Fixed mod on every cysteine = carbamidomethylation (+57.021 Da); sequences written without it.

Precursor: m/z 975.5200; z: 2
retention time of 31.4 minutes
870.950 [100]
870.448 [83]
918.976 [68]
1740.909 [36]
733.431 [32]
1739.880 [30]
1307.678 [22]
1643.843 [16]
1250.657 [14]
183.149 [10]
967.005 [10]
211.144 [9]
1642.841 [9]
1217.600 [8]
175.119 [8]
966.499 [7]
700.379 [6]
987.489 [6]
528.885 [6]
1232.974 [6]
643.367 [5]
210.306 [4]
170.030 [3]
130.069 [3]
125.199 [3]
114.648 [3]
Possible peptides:
  LPPPTHGPQEYPPPPAVR | 90%
Calculated mass: 1949.0159 Da
Bond coverage: 7 of 17
From protein: Transport and Golgi organization protein 1 homolog (MIA3, Q5JRA6)
Organism: Homo sapiens
Observed mass: 1949.025 Da
Stretches of unproven order: P4-H6, P8-Y11, P12-V17
Explained peaks: y16(2+) M+1 (870.95), y16(2+) (870.45), y17(2+) (918.98), y7 (733.43), y16 (1739.88), y12 (1307.68), y15 M+1 (1643.84), y11 (1250.66), a2 (183.15), p-NH3(2+) (967.01), b2 (211.14), y15 (1642.84), b11 (1217.60), y1 (175.12), b7 (700.38)

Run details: The sample analysed here came from Homo sapiens. enzyme=trypsin. Ions fragmented via HCD.